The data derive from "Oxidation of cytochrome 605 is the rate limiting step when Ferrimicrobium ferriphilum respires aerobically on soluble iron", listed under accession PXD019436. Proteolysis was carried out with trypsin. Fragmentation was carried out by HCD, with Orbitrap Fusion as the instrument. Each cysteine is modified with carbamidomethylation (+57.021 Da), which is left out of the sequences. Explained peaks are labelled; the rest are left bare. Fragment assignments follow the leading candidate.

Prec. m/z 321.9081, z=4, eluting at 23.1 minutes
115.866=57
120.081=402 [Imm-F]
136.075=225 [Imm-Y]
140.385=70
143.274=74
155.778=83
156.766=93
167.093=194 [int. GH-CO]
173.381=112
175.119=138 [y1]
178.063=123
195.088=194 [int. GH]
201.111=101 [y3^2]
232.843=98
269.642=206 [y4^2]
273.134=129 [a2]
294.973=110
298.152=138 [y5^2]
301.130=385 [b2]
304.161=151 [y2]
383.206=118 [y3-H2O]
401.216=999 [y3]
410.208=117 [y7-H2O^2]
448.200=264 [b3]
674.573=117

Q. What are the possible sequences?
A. YHFELGHPER, almost certain

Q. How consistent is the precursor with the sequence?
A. From the calculated m/z, 321.9085, an error of -1.1 ppm follows.